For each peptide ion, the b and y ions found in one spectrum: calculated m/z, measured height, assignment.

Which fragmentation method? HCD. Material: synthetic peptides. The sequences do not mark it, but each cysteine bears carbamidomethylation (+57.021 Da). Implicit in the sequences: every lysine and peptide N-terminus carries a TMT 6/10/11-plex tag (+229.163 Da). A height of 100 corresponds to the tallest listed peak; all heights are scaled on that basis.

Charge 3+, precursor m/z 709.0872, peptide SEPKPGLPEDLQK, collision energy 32
317.202: 7 (b1)
376.276: 20 (y1)
446.245: 36 (b2)
450.781: 32 (b4++)
479.774: 19 (y6++)
499.308: 3 (b5++)
504.334: 16 (y2)
527.818: 29 (b6++)
543.298: 2 (b3)
584.361: 100 (b7++)
613.353: 5 (y9++)
617.418: 45 (y3)
632.887: 2 (b8++)
697.408: 16 (b9++)
732.445: 18 (y4)
754.922: 74 (b10++)
791.982: 3 (y10++)
811.464: 12 (b11++)
840.508: 45 (y11++)
861.488: 10 (y5)
875.493: 13 (b12++)
900.555: 10 (b4)
905.030: 5 (y12++)
958.541: 80 (y6)
1054.630: 3 (b6)
1128.646: 4 (y8)
1167.714: 12 (b7)
1225.699: 24 (y9)
1508.836: 2 (b10)

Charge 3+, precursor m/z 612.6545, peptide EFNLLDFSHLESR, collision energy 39
175.119: 11 (y1)
262.151: 33 (y2)
321.172: 29 (y5++)
359.213: 16 (b1)
364.688: 14 (y6++)
391.194: 18 (y3)
438.222: 8 (y7++)
495.736: 4 (y8++)
504.278: 38 (y4)
506.281: 22 (b2)
552.278: 2 (y9++)
620.324: 100 (b3)
641.337: 26 (y5)
666.843: 1 (b9++)
728.369: 28 (y6)
733.408: 53 (b4)
846.492: 7 (b5)
875.437: 20 (y7)
961.519: 30 (b6)
990.464: 28 (y8)
1103.548: 6 (y9)
1108.588: 3 (b7)
1195.620: 3 (b8)

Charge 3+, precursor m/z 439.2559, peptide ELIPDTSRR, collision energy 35
175.119: 15 (y1)
209.630: 2 (y3++)
260.154: 100 (y4++)
331.220: 3 (y2)
359.213: 18 (b1)
366.193: 17 (y6++)
418.252: 1 (y3)
422.735: 1 (y7++)
472.297: 25 (b2)
479.277: 2 (y8++)
519.300: 2 (y4)
571.324: 1 (b8++)
585.381: 10 (b3)
731.379: 3 (y6)
797.461: 6 (b5)

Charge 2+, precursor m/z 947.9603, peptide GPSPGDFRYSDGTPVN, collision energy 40
133.061: 12 (y1)
232.129: 12 (y2)
287.192: 60 (b1)
329.182: 23 (y3)
384.244: 7 (b2)
471.276: 53 (b3)
522.277: 11 (b8++)
625.351: 10 (b5)
647.325: 4 (b10++)
704.838: 50 (b11++)
733.349: 8 (b12++)
740.378: 100 (b6)
783.873: 5 (b13++)
832.399: 4 (b14++)
881.934: 3 (b15++)
887.446: 9 (b7)
1155.543: 15 (y10)
1408.669: 3 (b11)

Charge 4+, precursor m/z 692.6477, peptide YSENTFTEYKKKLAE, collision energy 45
148.060: 3 (y1)
219.098: 3 (y2)
393.234: 86 (b1)
480.266: 62 (b2)
523.011: 7 (y7+++)
523.852: 8 (y5++)
599.708: 4 (y9+++)
609.308: 100 (b3)
689.440: 32 (y4)
702.481: 6 (y6++)
723.351: 90 (b4)
784.013: 17 (y7++)
824.399: 46 (b5)
848.534: 6 (y8++)
861.443: 6 (b10++)
899.058: 12 (y9++)
971.467: 15 (b6)
972.592: 10 (y10++)
1046.697: 8 (y5)
1072.515: 7 (b7)
1201.557: 11 (b8)
1364.621: 7 (b9)

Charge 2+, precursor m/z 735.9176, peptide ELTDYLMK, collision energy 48
359.213: 100 (b1)
376.276: 38 (y1)
472.297: 25 (b2)
507.316: 23 (y2)
573.345: 12 (b3)
620.400: 9 (y3)
688.371: 87 (b4)
783.464: 7 (y4)
851.435: 16 (b5)
898.491: 2 (y5)
964.519: 4 (b6)
999.538: 2 (y6)

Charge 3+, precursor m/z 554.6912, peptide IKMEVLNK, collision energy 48
343.254: 48 (b1)
350.760: 33 (b2++)
376.276: 45 (y1)
416.280: 23 (b3++)
480.801: 100 (b4++)
490.319: 50 (y2)
530.335: 19 (b5++)
586.878: 6 (b6++)
603.403: 35 (y3)
643.899: 4 (b7++)
660.410: 6 (y7++)
700.512: 11 (b2)
702.471: 14 (y4)
831.514: 14 (y5)
960.595: 17 (b4)
962.554: 8 (y6)
1059.664: 4 (b5)

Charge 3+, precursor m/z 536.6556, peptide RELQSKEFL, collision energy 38
132.102: 75 (y1)
193.639: 50 (b1++)
258.161: 100 (b2++)
279.170: 100 (y2)
314.703: 25 (b3++)
378.732: 50 (b4++)
515.314: 25 (b2)
600.877: 25 (b6++)
628.398: 50 (b3)
665.398: 50 (b7++)
765.471: 25 (y4)
852.503: 50 (y5)

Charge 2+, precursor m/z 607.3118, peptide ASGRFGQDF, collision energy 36
166.086: 10 (y1)
281.113: 8 (y2)
301.185: 7 (b4++)
301.207: 6 (b1)
374.719: 1 (b5++)
388.239: 5 (b2)
403.230: 4 (b6++)
409.172: 1 (y3)
445.261: 6 (b3)
467.259: 11 (b7++)
524.772: 100 (b8++)
601.362: 2 (b4)
613.262: 3 (y5)
805.452: 4 (b6)
826.384: 4 (y7)
913.416: 13 (y8)